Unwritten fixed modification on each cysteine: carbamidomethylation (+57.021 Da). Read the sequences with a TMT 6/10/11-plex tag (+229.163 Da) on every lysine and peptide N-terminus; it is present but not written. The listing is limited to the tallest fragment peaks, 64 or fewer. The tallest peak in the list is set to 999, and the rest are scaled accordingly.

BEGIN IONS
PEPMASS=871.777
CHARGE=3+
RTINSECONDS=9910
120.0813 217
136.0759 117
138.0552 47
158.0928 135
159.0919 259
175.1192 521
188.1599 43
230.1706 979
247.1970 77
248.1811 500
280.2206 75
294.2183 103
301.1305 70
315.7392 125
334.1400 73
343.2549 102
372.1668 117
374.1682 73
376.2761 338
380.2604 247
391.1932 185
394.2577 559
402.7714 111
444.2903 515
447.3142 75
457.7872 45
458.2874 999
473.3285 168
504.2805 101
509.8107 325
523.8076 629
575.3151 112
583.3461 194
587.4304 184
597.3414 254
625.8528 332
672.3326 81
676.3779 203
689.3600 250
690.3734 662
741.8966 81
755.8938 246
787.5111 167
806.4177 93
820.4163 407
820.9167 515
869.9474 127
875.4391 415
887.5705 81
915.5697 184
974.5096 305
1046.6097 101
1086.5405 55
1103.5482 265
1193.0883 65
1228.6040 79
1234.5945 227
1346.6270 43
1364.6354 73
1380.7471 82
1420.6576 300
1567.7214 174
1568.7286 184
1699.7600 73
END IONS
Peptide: KAEQMFGEMEVWNAISER, 0.99
PTMs: only the fixed ones; Chemical formula: C109[13C]8H183N27[15N]2O34S2; Theoretical neutral mass: 2612.3133 Da; Bonds covered: 15 of 17; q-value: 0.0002; Protein: Pre-mRNA-processing factor 40 homolog A (PRPF40A, O75400); Location: 485-502; Measured neutral mass: 2612.309 Da; Stretches of unproven order: A2-E3, S16-E17
Fragment matches: 120.0813: Imm-F, 158.0928: y1-NH3, 159.0919: Imm-W, 175.1192: y1, 230.1706: whole tag, 294.2183: b1++, 301.1305: int(WN), 334.1400: int(FGE), 372.1668: int(WNA), 374.1682: y3-NH3, 391.1932: y3, 394.2577: b3++, 458.2874: b4++, 504.2805: y4, 523.8076: b5++, 575.3151: y5, 587.4304: b1, 597.3414: b6++, 625.8528: b7++, 672.3326: y6-NH3, 689.3600: y6, 690.3734: b8++, 755.8938: b9++, 787.5111: b3, 820.4163: b10++, 820.9167: b10++ M+1, 869.9474: b11++, 875.4391: y7, 887.5705: a4, 915.5697: b4, 974.5096: y8, 1046.6097: b5, 1103.5482: y9, 1234.5945: y10, 1420.6576: y12, 1567.7214: y13, 1568.7286: y13 M+1

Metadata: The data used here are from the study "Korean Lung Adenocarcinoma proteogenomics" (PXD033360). Species of origin: Homo sapiens. Recorded for this sample: material: lung tissue; clinical group: never-smoker lung adenocarcinoma without EGFR or ALK alteration; extract: tryptic peptides, high-pH reversed-phase fraction, global proteome; fraction: 21. Digestion was done with trypsin. Acquisition: HCD on Q Exactive.